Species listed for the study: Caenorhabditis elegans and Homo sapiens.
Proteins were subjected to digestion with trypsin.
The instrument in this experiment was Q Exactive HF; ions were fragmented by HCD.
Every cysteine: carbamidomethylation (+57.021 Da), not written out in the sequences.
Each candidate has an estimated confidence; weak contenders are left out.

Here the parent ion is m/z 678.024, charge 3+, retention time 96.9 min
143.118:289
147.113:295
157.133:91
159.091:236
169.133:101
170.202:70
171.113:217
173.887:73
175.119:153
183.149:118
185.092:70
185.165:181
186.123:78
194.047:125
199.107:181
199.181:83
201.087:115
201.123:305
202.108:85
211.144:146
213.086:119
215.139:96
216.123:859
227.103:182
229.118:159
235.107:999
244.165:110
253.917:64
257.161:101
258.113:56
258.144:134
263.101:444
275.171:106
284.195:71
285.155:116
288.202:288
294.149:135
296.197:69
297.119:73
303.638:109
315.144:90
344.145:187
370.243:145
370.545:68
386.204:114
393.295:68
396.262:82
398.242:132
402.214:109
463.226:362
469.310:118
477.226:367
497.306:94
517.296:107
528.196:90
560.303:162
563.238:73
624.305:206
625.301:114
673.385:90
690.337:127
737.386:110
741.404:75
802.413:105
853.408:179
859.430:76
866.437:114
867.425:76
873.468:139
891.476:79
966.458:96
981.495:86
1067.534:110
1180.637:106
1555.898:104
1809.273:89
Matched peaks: 147.11 (y1 +K); 294.15 (y2 +M(+15.99)); 624.31 (y5 +TTQ); 737.39 (y6 +L); 866.44 (y7 +E); 171.11 (b2 +GL); 285.16 (b4 +GG); 398.24 (b5 +L); 497.31 (b6 +V); 560.30 (y5-CH4SO); 673.39 (y6-CH4SO); 873.47 (y8-CH4SO); 143.12 (a2); 257.16 (a4); 370.24 (a5); 469.31 (a6); 159.09 (immonium W)
Proposed peptides:
* GLGGLVWQGQVAELTTQM(+15.99)K (secure, 99%)
Modifications: oxidation on M18 | Calculated monoisotopic mass: 2031.0459 Da | Matched intensity: 23% | Bond coverage: 9 of 18 | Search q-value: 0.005 | Source protein: Putative ribosome-binding factor A, mitochondrial (RBFA, Q8N0V3) | Position in protein: 258-276